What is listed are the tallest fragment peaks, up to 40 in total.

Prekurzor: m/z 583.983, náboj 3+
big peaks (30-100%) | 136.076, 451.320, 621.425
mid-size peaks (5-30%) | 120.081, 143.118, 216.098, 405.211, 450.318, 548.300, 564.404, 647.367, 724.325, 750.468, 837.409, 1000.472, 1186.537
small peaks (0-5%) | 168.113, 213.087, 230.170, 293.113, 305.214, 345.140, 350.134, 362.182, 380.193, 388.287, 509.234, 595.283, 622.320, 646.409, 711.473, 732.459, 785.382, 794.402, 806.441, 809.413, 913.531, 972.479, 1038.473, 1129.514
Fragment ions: 451.32 (y1) | 136.08 (immonium Y) | 621.43 (y3) | 837.41 (b7) | 564.40 (y2) | 1186.54 (b10) | 724.33 (b6) | 1000.47 (b8) | 750.47 (y4) | 216.10 (b2) | 595.28 (b5) | 380.19 (int(ELH)) | 293.11 (int(YE)) | 1129.51 (b9) | 732.46 (y4-H2O) | 305.21 (whole tag) | 809.41 (a7) | 345.14 (b3) | 913.53 (y5) | 972.48 (a8) | 362.18 (int(ELH-H2O)) | 509.23 (int(ELHE)) | 350.13 (int(YEG))
Candidates:
1. SQELHELYEGLK[TMTpro] - 0.99
Backbone bonds with an ion: 9 of 11
Taxon: Mus musculus

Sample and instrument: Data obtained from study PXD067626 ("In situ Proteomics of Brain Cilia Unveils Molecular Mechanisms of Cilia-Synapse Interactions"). Sample: Mus musculus. The protease here was trypsin. The method of fragmentation was HCD.